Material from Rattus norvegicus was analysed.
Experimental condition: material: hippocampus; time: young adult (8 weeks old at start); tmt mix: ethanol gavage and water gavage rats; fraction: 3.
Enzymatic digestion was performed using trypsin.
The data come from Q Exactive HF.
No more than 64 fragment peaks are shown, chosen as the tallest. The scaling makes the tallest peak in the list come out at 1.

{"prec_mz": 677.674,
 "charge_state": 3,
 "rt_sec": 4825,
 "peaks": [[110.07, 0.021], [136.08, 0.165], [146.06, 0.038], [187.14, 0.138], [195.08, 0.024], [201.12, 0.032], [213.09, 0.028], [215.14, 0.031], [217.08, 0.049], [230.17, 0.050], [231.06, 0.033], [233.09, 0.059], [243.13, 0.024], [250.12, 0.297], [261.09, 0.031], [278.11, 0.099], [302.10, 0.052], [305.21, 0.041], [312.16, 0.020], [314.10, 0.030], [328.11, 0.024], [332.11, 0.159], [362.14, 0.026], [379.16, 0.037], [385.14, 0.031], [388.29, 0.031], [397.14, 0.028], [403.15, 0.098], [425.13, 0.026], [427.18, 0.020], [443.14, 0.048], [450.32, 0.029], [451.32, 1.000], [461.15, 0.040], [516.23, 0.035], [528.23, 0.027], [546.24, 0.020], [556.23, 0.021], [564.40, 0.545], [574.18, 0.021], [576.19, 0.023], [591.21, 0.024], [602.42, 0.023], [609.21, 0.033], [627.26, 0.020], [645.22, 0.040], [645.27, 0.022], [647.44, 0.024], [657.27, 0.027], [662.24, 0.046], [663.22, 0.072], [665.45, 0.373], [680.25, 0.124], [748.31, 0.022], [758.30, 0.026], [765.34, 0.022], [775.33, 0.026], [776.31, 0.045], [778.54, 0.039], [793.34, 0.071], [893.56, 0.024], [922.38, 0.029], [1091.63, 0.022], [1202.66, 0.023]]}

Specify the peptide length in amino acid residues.
Its length is 15 residues.

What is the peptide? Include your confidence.
- NYTDDAIETDDLTIK[TMTpro]	confident, 99%

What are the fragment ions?
136.08 [imm(Y)]; 187.14 [int LT-CO]; 215.14 [int LT]; 217.08 [int TD]; 231.06 [int DD]; 243.13 [int IE]; 250.12 [a2]; 261.09 [b2-NH3]; 278.11 [b2]; 302.10 [int DDA]; 305.21 [whole tag]; 314.10 [int TDD-H2O]; 332.11 [int TDD]; 362.14 [b3-NH3]; 379.16 [b3]; 403.15 [int TDDA]; 451.32 [y1]; 461.15 [int ETDD]; 564.40 [y2]; 591.21 [b5-H2O]; 609.21 [b5]; 647.44 [y3-H2O]; 662.24 [b6-H2O]; 663.22 [b6-NH3]; 665.45 [y3]; 680.25 [b6]; 765.34 [a7]; 775.33 [b7-H2O]; 776.31 [b7-NH3]; 778.54 [y4]; 793.34 [b7]; 893.56 [y5]; 922.38 [b8]; 1091.63 [y7-H2O]

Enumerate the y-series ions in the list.
y1, y2, y3, y4 and y5.

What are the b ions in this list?
b2, b3, b5, b6, b7 and b8.

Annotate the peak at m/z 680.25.
Ion b6 is the peak at m/z 680.25: the first 6 residues (NYTDDA), charge 1+.

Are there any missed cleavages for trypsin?
None.